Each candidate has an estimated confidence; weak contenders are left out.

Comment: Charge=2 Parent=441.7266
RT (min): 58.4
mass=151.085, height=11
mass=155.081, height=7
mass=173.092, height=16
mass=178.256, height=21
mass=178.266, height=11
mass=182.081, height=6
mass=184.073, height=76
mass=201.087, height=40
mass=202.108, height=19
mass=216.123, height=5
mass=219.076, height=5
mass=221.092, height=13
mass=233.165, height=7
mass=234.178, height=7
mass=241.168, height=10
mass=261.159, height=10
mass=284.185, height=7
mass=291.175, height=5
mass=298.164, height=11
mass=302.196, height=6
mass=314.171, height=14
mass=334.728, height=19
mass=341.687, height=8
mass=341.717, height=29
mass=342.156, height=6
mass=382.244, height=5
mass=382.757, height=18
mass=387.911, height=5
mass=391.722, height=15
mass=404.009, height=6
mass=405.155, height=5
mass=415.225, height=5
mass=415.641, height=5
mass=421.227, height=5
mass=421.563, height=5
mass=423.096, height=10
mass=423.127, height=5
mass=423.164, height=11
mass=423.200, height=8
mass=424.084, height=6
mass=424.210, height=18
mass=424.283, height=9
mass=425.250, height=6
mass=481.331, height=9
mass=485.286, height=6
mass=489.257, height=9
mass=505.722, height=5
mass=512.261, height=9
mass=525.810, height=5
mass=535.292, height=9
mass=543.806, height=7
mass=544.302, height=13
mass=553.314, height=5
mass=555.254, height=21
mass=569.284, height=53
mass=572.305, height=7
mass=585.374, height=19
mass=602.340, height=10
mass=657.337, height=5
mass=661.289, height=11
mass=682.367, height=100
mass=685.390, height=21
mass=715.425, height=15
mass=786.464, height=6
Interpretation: AELGGLHW, probability 0.98
Modified residues: none
Calculated mass: 881.4396 Da
Precursor mass error: -1.0 ppm
Explained intensity: 29%
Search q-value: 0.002
From protein: Roundabout homolog 4 (ROBO4, Q8WZ75)
Protein's organism: Homo sapiens
Annotated peaks: [(682.37, "y6"), (569.28, "y5"), (201.09, "b2"), (173.09, "a2"), (314.17, "b3"), (512.26, "y4"), (341.69, "y6^2"), (342.16, "y2")]

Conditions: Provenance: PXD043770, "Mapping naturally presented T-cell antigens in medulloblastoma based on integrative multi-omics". Organism: Homo sapiens. Recorded for this sample: material: brain tumor tissue; clinical group: medulloblastoma; extract: HLA class I immunoprecipitation (W6/32). No digest: the peptides were measured without adding a protease. Instrument used: Orbitrap Fusion Lumos. Fragmentation used: CID.